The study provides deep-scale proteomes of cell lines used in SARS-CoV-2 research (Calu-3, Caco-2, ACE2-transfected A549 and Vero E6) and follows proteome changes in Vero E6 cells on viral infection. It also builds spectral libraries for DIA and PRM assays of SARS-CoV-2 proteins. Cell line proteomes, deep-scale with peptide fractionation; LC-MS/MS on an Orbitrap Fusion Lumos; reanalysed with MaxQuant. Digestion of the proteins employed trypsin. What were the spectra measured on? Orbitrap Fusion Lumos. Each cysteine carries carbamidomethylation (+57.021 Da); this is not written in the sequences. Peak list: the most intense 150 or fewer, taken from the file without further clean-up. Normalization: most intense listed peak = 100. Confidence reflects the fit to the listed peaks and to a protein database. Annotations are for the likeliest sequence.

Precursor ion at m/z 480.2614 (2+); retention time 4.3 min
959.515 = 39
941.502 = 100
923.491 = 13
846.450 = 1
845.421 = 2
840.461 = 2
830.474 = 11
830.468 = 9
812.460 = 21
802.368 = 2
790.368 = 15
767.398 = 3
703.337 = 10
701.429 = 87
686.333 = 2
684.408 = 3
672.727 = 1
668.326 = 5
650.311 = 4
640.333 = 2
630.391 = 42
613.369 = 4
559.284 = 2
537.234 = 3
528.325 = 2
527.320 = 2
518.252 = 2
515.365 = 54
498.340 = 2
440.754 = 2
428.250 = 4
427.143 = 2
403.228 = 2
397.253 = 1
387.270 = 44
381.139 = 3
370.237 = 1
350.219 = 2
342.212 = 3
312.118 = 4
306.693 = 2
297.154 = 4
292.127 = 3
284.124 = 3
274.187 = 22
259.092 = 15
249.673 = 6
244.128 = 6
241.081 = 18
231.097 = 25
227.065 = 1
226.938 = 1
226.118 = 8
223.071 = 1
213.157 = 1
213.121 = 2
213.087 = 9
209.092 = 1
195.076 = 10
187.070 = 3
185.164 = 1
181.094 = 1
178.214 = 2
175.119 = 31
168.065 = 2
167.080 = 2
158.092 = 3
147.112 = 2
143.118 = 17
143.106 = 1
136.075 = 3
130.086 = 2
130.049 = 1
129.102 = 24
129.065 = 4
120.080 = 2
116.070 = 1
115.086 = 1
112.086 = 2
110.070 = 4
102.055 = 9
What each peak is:
y1 175.119
y2 274.187
y3 387.270
y4 515.365
y5 630.391
y6 701.429
y7 830.474
b2 259.092
b6 686.333
y1-NH3 158.092
y4-NH3 498.340
y4-NH3++ 249.673
y5-NH3 613.369
y5-H2O++ 306.693
y6-NH3 684.408
y6-H2O++ 342.212
y7-H2O 812.460
b2-H2O 241.081
b3-H2O 312.118
b4-H2O 427.143
b6-H2O 668.326
b7-H2O 767.398
a1 102.055
a2 231.097
parent 959.515
int LV-CO 185.164
int AD 187.070
int LV 213.157
int DK 244.128
int ADKL 428.250
imm R-NH3 112.086
Top hit: EEADKLVR (0.99)
Modified residues: none | Calculated monoisotopic mass: 958.5084 Da | Bond coverage: 7 of 7 | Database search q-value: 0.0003 | Precursor neutral mass: 958.508 Da